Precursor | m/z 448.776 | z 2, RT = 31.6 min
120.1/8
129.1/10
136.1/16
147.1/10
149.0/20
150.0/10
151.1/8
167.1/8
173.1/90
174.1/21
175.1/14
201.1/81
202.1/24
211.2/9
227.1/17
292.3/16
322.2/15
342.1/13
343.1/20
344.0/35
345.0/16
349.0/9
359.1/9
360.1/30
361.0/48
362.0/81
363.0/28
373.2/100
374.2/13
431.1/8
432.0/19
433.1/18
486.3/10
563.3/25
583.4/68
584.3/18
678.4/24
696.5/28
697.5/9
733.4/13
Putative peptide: SLLPLPEK, near certain
Modifications: none; Molecular formula: C42H73N9O12; Calculated mass: 895.5379 Da; Bond coverage: 5 of 7; From protein: Lysine--tRNA ligase (lysS, B8I5W4); Observed mass: 895.537 Da
Fragment ions:
m/z 129.1: y1-18
m/z 147.1: y1
m/z 173.1: a2
m/z 201.1: b2
m/z 292.3: y5^2+
m/z 349.0: y6^2+
m/z 373.2: y3
m/z 374.2: y3 M+1
m/z 486.3: y4
m/z 583.4: y5
m/z 584.3: y5 M+1
m/z 696.5: y6
m/z 697.5: y6 M+1

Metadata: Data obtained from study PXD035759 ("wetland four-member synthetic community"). Sample details: organism: Ruminiclostridium cellulolyticum + Desulfovibrio vulgaris + Methanospirillum hungatei + Methanosaeta concilii; strain: H10 + Hildenborough + JF-1 + GP6; material: cells (quad-culture cell pellet); medium: modified VM medium with 10 g/L cellulose. The digesting enzyme was trypsin. Peptides were fragmented with HCD and the spectra were recorded on LTQ Orbitrap Elite. Fragments were measured at unit resolution, so match them within 0.5 m/z.